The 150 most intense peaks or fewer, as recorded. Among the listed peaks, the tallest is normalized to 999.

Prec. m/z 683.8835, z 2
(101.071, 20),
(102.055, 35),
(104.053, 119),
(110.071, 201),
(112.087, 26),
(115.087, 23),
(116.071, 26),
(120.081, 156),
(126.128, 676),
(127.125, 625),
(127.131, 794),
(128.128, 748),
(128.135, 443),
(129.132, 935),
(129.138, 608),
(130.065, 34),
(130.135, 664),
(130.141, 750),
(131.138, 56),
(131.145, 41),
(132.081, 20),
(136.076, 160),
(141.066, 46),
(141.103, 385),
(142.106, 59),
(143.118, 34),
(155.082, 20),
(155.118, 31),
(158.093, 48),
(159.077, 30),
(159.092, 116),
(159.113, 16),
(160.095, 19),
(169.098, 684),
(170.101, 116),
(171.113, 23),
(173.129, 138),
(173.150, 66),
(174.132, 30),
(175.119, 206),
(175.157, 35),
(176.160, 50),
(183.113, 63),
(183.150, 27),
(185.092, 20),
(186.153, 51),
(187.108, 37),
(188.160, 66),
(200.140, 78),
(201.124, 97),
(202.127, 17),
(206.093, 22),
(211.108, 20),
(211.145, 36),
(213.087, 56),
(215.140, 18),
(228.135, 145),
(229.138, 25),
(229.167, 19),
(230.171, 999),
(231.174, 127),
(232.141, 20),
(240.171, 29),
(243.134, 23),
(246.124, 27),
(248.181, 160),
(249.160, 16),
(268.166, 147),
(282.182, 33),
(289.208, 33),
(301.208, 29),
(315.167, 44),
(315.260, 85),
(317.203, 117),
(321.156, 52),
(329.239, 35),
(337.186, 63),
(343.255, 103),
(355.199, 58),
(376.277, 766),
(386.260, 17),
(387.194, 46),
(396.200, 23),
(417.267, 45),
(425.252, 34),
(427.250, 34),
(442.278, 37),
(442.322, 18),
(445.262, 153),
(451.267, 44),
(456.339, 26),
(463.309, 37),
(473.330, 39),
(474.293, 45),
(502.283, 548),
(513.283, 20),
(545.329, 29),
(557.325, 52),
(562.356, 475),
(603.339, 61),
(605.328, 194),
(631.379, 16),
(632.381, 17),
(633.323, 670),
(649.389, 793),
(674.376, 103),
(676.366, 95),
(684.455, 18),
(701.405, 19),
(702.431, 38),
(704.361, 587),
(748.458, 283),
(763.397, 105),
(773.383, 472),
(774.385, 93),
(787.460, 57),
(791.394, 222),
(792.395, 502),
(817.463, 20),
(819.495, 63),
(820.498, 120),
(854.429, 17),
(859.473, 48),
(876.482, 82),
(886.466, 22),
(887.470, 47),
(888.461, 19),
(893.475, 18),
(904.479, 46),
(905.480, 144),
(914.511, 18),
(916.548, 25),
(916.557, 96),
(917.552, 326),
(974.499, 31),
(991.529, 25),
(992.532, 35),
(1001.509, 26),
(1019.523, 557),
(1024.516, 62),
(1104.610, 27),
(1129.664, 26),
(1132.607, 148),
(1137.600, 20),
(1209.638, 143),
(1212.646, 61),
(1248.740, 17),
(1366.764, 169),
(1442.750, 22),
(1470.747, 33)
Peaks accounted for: 230.171 tag ion, 129.132 reporter ion, 127.131 reporter ion, 130.141 reporter ion, 128.128 reporter ion, 126.128 reporter ion, 130.135 reporter ion, 127.125 reporter ion, 129.138 reporter ion, 128.135 reporter ion, 175.119 y(1), 1366.764 parent, 136.076 Y immonium, 231.174 tag ion 13C, 104.053 M immonium, 674.376 b(4), 343.255 b(1), 676.366 y(5)-NH3, 315.260 a(1), 1024.516 y(8), 603.339 b(3), 787.460 b(5), 131.138 reporter ion, 321.156 y(2)-NH3, 158.093 y(1)-NH3, 474.293 b(2), 451.267 y(3), 131.145 reporter ion, 102.055 E immonium, 112.087 R-NH3 immonium, 893.475 y(7)
Candidate sequences: {"(tmt)-IMEAIELYR": "90%"}
Theoretical neutral mass: 1365.7529 Da; Mass error: -0.3 ppm; Bonds covered: 7 of 8; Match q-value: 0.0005; Species: Homo sapiens; Residues the ladder does not order: L7-Y8

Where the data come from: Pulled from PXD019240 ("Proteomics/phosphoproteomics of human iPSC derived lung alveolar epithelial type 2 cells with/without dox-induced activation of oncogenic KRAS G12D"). The sample under study is from Homo sapiens. The sample was digested using trypsin. Note that the instrument was Q Exactive HF-X. Where isotope peaks gave a fragment's charge, it was converted to its singly charged m/z.